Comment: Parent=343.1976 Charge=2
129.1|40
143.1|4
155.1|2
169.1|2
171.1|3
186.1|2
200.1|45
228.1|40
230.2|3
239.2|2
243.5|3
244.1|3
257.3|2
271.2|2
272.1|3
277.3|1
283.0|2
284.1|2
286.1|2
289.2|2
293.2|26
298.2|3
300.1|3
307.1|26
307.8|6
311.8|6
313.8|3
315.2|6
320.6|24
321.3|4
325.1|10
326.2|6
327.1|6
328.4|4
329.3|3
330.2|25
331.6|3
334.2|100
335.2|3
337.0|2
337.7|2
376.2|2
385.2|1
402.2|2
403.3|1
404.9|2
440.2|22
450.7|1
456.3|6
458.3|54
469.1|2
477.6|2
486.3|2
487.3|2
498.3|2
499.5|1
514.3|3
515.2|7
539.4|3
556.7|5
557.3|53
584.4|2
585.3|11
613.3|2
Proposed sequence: AVGVDPK (prob. 95%)
Calculated mass: 684.3806 Da
Intensity explained: 52%
Bonds covered: 5 of 6
From protein: Probable acetyl-CoA acyltransferase (fadA, A0A0H3K6H3)
Location: 280-286
Organism: Staphylococcus aureus
Order not fixed by the main ion series: A1-V2
Ions assigned: 244.1: y2 | 458.3: y4 | 515.2: y5 | 171.1: b2 | 228.1: b3 | 327.1: b4 | 539.4: b6 | 129.1: y1-H2O | 440.2: y4-H2O | 143.1: a2 | 200.1: a3 | 334.2: parent-H2O++

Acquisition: The sample analysed here came from Staphylococcus aureus subsp. aureus str. Newman. The study examines how a T-box riboswitch and RNase III/RNase J-mediated RNA decay control the methionine biosynthesis operon metICFE-mdh in Staphylococcus aureus. For proteomics, bacteria grown in chemically defined medium without methionine were given methionine and sampled over time, both for label-free protein quantification and for protein half-life determination by a SILAC-style heavy/light arginine and lysine medium switch. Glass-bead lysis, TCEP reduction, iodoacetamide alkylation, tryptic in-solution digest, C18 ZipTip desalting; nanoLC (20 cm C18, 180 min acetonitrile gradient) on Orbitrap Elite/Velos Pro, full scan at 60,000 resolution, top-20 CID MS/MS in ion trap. Sample details: strain: Newman; material: cells; medium: chemically defined medium without methionine; treatment: methionine addition after methionine deprivation; dose: 10 mM methionine; time: 60 min after methionine addition; method: Orbitrap Elite, label-free. The proteins were cleaved with trypsin. Which fragmentation method? CID. Expect fragment mass errors of up to 0.5 m/z.